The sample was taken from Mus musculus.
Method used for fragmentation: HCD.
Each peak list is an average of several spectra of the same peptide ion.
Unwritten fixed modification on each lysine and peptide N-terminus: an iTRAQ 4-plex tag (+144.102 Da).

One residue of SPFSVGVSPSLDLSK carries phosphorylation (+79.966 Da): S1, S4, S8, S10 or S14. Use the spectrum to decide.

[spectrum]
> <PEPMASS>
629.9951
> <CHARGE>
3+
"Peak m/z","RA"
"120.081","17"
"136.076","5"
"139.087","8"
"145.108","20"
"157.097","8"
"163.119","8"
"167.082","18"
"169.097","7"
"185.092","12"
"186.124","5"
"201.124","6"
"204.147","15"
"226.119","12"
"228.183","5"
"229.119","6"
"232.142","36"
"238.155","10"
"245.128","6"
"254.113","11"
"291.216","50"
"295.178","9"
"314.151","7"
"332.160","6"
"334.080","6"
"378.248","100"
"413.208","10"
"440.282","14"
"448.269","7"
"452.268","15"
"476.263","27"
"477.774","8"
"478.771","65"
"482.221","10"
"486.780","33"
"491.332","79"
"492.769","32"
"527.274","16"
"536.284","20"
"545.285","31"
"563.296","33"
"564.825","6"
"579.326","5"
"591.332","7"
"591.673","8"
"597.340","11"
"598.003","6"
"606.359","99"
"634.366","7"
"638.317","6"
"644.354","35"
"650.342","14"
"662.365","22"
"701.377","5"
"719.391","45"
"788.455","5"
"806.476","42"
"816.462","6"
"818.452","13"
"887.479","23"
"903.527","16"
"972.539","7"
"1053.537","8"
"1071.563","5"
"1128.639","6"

The evidence from y7^2 at 452.268, y6 at 806.476 and y7 at 903.527 fits S8 and not S10. With the modification on S8 there is a fit to b4 at 563.296, b5 at 662.365 and b6 at 719.391; with it on S4 there is not. Checked against y2 at 378.248, y3 at 491.332 and y4 at 606.359: S8 fits, no fit for S14. SPFSVGVS[+79.9663]PSLDLSK, modified at S8.

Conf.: firm
Interpreted peaks:
Imm-F 120.081
whole tag 145.108
int VG 157.097
int PS-H2O 167.082
int PS 185.092
int SL 201.124
a1 204.147
int LD 229.119
b1 232.142
int PF 245.128
y1 291.216
int PFS-H2O 314.151
int PFS 332.160
y2 378.248
int PSLD 413.208
a3 448.269
y7^2 452.268
b3 476.263
y8-H3PO4^2 486.780
y3 491.332
b4-H2O 545.285
b4 563.296
y10-H3PO4^2 564.825
parent-H3PO4^3 597.340
y4 606.359
a5 634.366
b5-H2O 644.354
b5 662.365
b6-H2O 701.377
b6 719.391
y6 806.476
b7 818.452
b8-H3PO4 887.479
y7 903.527
b10-H3PO4 1071.563
y10-H3PO4 1128.639